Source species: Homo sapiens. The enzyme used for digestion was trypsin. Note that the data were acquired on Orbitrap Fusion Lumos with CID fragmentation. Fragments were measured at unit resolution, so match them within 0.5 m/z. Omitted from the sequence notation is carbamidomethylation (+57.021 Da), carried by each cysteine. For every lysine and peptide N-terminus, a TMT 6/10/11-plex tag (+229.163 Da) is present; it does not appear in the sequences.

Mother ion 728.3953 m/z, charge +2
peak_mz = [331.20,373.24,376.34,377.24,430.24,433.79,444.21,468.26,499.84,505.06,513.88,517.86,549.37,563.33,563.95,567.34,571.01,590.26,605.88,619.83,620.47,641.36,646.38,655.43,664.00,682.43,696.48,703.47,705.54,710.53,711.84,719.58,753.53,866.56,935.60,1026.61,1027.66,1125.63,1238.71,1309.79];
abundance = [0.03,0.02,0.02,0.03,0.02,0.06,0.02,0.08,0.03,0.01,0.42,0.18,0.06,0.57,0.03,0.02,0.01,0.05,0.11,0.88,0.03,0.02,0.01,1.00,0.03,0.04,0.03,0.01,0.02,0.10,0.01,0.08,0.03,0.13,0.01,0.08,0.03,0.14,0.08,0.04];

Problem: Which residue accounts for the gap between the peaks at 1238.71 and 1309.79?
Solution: Spacing 71.08 -> alanine (A), residue mass 71.04.

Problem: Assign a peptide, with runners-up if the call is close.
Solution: SLHDALCVLAQ
P(correct): 0.99

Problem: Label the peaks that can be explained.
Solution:
331.20	y3
590.26	y5
703.47	y6
567.34	b3
682.43	b4
753.53	b5
377.24	b5^2
866.56	b6
433.79	b6^2
1125.63	b8
563.33	b8^2
1238.71	b9
619.83	b9^2
1309.79	b10
655.43	b10^2
549.37	b3-H2O
513.88	y9^2 or b7^2
1026.61	y9 or b7
719.58	p-H2O^2

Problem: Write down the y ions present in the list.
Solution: y3, y5 and y6.

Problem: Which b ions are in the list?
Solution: b3, b4, b5, b6, b8, b9 and b10.